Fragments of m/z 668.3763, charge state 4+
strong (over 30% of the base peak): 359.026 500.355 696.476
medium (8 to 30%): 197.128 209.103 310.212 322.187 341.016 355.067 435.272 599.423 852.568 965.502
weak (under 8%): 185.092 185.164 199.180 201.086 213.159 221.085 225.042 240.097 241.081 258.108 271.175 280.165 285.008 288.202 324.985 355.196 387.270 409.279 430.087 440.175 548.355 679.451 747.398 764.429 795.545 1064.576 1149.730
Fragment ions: y2 288.202; y3 387.270; y4 500.355; y5 599.423; y6 696.476; y7 795.545; y8 852.568; y11 1149.730; b2 209.103; b3 322.187; b4 435.272; b5 548.355; b7 764.429; b10 965.502; b11 1064.576; y2-NH3 271.175; y6-NH3 679.451; internal PS 185.092; internal VL-CO 185.164; internal VP 197.128; internal EA 201.086; internal VL 213.159; internal QE-H2O 240.097; internal QE 258.108; internal PVL 310.212; internal PSLG 355.196; internal VPVL 409.279
Rank 1: AHIILTDSGGVQEEAPSLGVPVLVLR
Posterior probability: 99%
Modifications: none; Molecular formula: C119H200N32O37; Monoisotopic mass: 2669.4752 Da; Precursor error: +0.3 ppm; Intensity explained: 72%; Backbone bonds with an ion: 15 of 25; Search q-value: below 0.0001; Order not fixed by the main ion series: A1-H2, T6-D7, S8-G10, Q12-A15, P16-L18, L25-R26

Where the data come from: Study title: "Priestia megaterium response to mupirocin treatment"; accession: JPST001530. Sample: Priestia megaterium NBRC 15308 = ATCC 14581. Sample details: strain: NBRC 15308 (ATCC 14581). Proteolytic enzyme: trypsin. The mass spectrometer used for acquisition was Q Exactive.